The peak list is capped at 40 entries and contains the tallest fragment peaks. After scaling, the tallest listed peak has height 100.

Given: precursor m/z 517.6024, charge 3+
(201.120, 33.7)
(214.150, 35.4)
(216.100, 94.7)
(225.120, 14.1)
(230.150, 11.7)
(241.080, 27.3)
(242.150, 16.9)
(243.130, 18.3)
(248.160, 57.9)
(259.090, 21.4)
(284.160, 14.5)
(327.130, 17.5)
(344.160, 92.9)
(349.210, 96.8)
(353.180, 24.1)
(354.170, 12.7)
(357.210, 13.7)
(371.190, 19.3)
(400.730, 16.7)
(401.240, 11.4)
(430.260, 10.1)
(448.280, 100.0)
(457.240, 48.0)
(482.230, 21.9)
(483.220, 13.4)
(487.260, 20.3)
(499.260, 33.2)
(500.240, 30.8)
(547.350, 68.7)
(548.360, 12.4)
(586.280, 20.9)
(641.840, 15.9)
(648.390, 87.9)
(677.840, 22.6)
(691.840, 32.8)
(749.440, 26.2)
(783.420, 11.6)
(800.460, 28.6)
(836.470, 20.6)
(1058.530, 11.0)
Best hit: SQQIEESTTVVTTK (0.99)
Elemental formula: C64H111N17O27
Monoisotopic mass: 1549.7835 Da
Bond coverage: 11 of 13
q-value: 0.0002
Protein: Keratin, type I cytoskeletal 18 (Krt18, Q5BJY9)
Neutral mass: 1549.785 Da
Matched peaks:
b2: 216.100
y2-H2O: 230.150
int(EE-H2O): 241.080
int(QI): 242.150
y2: 248.160
int(EE): 259.090
b3-NH3: 327.130
b3: 344.160
y3: 349.210
int(QIE-H2O): 353.180
int(QIE): 371.190
int(TTVV): 401.240
y4-H2O: 430.260
y4: 448.280
b4: 457.240
y5: 547.350
b5: 586.280
y6: 648.390
y7: 749.440
y8: 836.470

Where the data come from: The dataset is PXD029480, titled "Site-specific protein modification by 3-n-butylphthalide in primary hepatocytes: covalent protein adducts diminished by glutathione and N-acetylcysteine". Source organism: Rattus norvegicus. The digestion used trypsin. The measurements were made on Q Exactive HF-X.